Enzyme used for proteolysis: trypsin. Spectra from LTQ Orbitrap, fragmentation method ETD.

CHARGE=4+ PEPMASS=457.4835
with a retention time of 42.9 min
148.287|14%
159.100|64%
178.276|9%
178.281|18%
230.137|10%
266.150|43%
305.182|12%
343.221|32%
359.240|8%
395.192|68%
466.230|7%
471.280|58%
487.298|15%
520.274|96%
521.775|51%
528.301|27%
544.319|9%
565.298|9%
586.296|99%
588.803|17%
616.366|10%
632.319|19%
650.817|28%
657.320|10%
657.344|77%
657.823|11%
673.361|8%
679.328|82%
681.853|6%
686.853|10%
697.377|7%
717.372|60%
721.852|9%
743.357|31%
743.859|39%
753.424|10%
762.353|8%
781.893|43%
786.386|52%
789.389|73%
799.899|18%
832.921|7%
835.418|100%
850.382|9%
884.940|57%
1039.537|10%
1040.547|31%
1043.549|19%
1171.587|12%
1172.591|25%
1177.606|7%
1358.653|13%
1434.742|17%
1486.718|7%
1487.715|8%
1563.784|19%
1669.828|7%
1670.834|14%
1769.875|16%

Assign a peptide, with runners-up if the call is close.
FTEAVSHRPEEGQLAR
How sure: 0.99

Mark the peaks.
359.240 y3, 487.298 y4, 544.319 y5, 673.361 y6, 159.100 z1, 230.137 z2, 343.221 z3, 471.280 z4, 528.301 z5, 657.344 z6, 786.386 z7, 1039.537 z9, 520.274 z9++, 588.803 z10++, 632.319 z11++, 681.853 z12++, 717.372 z13++, 781.893 z14++, 266.150 c2, 395.192 c3, 466.230 c4, 565.298 c5, 789.389 c7, 521.775 c9++, 1171.587 c10, 586.296 c10++, 650.817 c11++, 679.328 c12++, 743.357 c13++, 799.899 c14++, 1669.828 c15, 835.418 c15++, 1040.547 z9+H, 1177.606 z10+H, 1434.742 z13+H, 1563.784 z14+H, 743.859 c13++ 13C, 1670.834 c15 13C

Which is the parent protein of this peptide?
Rho GTPase-activating protein 31 (Arhgap31, A6X8Z5), residues 115 to 130.

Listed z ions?
z1, z2, z3, z4, z5, z6, z7, z9, z10, z11, z12, z13 and z14.